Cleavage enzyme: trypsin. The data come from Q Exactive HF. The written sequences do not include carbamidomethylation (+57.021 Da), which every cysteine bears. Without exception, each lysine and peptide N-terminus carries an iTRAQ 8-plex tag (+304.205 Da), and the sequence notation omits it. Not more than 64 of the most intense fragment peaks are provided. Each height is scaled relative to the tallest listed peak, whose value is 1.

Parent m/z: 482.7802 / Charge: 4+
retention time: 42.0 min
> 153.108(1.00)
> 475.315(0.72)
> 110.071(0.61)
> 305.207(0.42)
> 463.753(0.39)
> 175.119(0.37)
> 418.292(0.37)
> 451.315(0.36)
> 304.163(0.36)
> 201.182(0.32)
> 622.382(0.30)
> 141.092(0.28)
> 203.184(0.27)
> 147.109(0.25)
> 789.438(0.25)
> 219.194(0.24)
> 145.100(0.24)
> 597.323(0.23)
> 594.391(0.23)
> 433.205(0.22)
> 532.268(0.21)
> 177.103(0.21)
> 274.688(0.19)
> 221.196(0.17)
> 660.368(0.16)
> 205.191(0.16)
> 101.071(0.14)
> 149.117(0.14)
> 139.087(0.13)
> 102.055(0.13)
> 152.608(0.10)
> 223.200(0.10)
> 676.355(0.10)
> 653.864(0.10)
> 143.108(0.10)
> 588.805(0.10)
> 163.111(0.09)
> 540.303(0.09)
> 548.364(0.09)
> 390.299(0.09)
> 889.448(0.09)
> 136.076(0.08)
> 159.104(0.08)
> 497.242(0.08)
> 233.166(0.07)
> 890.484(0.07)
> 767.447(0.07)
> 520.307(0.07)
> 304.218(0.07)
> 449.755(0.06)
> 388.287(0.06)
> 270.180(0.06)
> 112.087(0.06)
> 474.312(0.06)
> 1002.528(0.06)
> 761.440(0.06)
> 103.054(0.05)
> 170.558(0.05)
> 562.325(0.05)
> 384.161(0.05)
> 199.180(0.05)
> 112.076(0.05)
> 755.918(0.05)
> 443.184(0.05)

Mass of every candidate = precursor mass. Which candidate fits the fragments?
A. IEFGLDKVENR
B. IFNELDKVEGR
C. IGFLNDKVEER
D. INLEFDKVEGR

C: IGFLNDKVEER.

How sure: confident
Peak identities: {"175.12": "y1", "304.16": "y2", "433.21": "y3", "532.27": "y4", "540.30": "y6²⁺", "597.32": "y7²⁺", "653.86": "y8²⁺", "755.92": "y10²⁺", "418.29": "b1", "475.32": "b2", "622.38": "b3", "588.81": "y7-NH3²⁺", "390.30": "a1", "594.39": "a3", "761.44": "internal-NDKV", "102.06": "imm. E", "112.09": "imm. R-NH3"}